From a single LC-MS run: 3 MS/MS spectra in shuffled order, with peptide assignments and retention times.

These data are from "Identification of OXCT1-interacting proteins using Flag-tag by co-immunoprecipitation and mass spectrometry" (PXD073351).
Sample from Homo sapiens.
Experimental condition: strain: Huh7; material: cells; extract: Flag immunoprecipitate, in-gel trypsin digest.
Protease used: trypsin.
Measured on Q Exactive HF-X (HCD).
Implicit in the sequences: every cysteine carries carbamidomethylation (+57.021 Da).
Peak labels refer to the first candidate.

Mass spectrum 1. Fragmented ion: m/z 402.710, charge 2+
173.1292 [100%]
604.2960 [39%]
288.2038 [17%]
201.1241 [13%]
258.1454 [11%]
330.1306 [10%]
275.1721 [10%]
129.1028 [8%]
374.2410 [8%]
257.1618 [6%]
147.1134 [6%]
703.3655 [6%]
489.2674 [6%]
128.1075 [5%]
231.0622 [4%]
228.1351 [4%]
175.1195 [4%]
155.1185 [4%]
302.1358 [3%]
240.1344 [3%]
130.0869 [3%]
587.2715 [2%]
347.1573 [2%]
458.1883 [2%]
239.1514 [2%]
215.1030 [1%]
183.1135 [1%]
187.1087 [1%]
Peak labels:
* 147.1134 = y1 +K
* 275.1721 = y2 +Q
* 374.2410 = y3 +V
* 489.2674 = y4 +D
* 604.2960 = y5 +D
* 703.3655 = y6 +V
* 201.1241 = b2 +TV
* 129.1028 = y1-H2O
* 130.0869 = y1-NH3
* 257.1618 = y2-H2O
* 258.1454 = y2-NH3
* 587.2715 = y5-NH3
* 183.1135 = b2-H2O
* 173.1292 = a2
* 187.1087 = int(VD-CO)
* 215.1030 = int(VD)
* 228.1351 = int(VQ)
* 231.0622 = int(DD)
* 330.1306 = int(VDD)
* 458.1883 = int(DDVQ)
Putative IDs: {"TVDDVQK": "near certain"}
RT: 57.1 min

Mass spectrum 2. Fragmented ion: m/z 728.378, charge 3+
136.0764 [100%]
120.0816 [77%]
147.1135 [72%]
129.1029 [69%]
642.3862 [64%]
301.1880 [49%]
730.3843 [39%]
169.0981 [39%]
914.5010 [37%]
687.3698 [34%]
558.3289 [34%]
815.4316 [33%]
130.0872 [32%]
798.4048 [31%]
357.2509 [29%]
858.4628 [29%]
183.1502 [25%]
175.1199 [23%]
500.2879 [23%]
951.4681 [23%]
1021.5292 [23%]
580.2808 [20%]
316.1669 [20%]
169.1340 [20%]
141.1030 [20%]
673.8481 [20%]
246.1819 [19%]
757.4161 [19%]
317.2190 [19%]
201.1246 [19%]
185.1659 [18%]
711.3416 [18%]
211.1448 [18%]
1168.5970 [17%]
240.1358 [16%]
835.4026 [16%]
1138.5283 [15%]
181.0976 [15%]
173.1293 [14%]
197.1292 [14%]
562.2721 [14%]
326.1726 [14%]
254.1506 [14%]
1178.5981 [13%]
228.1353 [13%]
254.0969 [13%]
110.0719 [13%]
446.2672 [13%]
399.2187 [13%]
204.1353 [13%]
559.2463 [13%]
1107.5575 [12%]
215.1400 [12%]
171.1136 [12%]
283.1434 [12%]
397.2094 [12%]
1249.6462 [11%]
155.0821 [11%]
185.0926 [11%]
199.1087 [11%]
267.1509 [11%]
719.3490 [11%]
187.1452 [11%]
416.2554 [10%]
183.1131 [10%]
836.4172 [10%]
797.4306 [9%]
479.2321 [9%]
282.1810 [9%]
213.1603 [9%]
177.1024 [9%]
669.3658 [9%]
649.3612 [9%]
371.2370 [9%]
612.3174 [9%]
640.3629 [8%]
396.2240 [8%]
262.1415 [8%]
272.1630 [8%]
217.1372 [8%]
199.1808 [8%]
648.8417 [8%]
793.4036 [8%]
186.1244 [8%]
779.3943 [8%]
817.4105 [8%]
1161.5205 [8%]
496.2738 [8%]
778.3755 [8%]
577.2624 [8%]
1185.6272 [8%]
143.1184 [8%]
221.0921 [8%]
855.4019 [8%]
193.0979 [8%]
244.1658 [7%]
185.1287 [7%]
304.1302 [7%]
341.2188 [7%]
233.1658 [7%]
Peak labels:
* 147.1135 = y1 +K
* 357.2509 = y3 +PI
* 558.3289 = y6 +GGS
* 687.3698 = y7 +E
* 815.4316 = y8 +Q
* 914.5010 = y9 +V
* 169.0981 = b2 +PA
* 316.1669 = b3 +F
* 479.2321 = b4 +Y
* 580.2808 = b5 +T
* 778.3755 = b7 +PT
* 835.4026 = b8 +G
* 129.1029 = y1-H2O
* 130.0872 = y1-NH3
* 669.3658 = y7-H2O
* 798.4048 = y8-NH3
* 399.2187 = y8-H2O^2
* 562.2721 = b5-H2O
* 1138.5283 = b11-H2O
* 141.1030 = a2
* 254.1506 = int(GTL-H2O)
* 272.1630 = int(GTL)
* 341.2188 = int(LVQ)
* 577.2624 = int(PTGYGT)
* 120.0816 = Imm-F
* 136.0764 = Imm-Y
Putative IDs: {"PAFYTPTGYGTLVQEGGSPIK": "near certain"}
RT: 50.1 min

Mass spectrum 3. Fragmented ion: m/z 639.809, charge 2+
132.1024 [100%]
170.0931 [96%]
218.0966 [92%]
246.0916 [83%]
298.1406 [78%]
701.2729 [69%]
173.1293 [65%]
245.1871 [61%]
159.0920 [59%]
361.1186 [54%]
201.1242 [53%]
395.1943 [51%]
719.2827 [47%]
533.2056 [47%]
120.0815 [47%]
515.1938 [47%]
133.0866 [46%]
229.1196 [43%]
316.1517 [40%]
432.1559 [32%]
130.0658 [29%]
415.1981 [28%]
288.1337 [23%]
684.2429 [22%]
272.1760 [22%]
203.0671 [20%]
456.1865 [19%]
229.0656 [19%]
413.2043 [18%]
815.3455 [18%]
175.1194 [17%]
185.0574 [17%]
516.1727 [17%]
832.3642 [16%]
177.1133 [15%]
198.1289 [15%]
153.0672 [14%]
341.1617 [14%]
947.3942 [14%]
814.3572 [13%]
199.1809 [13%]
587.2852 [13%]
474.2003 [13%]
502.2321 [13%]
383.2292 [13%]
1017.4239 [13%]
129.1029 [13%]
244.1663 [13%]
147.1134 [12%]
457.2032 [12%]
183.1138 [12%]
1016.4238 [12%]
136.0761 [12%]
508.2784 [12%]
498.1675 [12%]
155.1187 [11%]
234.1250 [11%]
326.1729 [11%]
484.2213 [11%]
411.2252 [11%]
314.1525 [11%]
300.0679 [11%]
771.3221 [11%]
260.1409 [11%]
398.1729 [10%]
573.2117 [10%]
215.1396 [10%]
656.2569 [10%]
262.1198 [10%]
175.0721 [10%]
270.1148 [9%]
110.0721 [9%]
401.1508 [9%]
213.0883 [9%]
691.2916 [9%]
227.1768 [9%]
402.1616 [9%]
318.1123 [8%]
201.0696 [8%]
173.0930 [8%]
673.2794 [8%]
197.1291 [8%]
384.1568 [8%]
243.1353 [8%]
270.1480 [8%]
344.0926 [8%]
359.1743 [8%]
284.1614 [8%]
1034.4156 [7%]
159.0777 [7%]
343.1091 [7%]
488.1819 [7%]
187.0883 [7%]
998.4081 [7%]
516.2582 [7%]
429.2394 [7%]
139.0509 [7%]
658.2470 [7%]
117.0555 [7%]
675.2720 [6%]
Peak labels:
* 132.1024 = y1 +L
* 245.1871 = y2 +L
* 246.0916 = b2 +NM
* 361.1186 = b3 +D
* 432.1559 = b4 +A
* 533.2056 = b5 +T
* 719.2827 = b6 +W
* 832.3642 = b7 +L
* 947.3942 = b8 +D
* 227.1768 = y2-H2O
* 429.2394 = y4-H2O
* 229.0656 = b2-NH3
* 343.1091 = b3-H2O
* 344.0926 = b3-NH3
* 515.1938 = b5-H2O
* 516.1727 = b5-NH3
* 701.2729 = b6-H2O
* 814.3572 = b7-H2O
* 815.3455 = b7-NH3
* 1016.4238 = b9-H2O
* 218.0966 = a2
* 691.2916 = a6
* 298.1406 = int(LDS-H2O)
* 316.1517 = int(LDS)
* 318.1123 = int(MDA)
* 341.1617 = int(ATW-H2O)
* 359.1743 = int(ATW)
* 415.1981 = int(WLD)
* 474.2003 = int(DATW)
* 502.2321 = int(WLDS)
* 159.0920 = Imm-W
* 1017.4239 = b9-H2O 13C
Putative IDs: {"NMDATWLDSLL": "near certain"}
RT: 57.4 min